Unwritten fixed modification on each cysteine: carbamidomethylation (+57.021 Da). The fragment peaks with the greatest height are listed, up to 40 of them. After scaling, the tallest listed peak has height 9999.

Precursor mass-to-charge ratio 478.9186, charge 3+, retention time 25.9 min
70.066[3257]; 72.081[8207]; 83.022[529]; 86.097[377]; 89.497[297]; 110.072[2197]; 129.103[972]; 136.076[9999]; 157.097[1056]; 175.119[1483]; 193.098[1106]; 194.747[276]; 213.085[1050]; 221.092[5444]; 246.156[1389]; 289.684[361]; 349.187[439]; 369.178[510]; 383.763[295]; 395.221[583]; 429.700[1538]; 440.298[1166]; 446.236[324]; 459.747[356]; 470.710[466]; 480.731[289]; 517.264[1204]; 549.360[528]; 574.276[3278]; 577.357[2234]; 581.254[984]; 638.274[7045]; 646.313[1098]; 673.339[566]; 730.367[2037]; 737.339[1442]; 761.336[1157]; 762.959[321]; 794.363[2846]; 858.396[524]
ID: RLGIHPDEAAEAR [0.99]
Monoisotopic mass: 1433.7375 Da
Error: -2.5 ppm
Cleavages seen: 8 of 12
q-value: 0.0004
Protein's organism: Synechocystis sp.
Peptide ends: one end was not made by the enzyme
Order not shown by the fragments: R1-I4, A10-E11
Interpreted peaks: 175.119 y1, 246.156 y2, 446.236 y4, 646.313 y6, 761.336 y7, 858.396 y8, 429.700 y8²⁺, 440.298 b4, 577.357 b5, 395.221 b7²⁺, 459.747 b8²⁺, 574.276 y11-H2O²⁺, 549.360 a5, 70.066 P immonium, 86.097 L/I immonium, 110.072 H immonium

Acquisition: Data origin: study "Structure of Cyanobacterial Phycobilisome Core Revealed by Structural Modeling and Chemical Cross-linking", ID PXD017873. Taxon: Synechocystis sp. PCC 6803 substr. GT-S. Conditions of this sample: treatment: BS3 chemical cross-linking. The protein sample was treated with trypsin for digestion. Acquired on Q Exactive HF.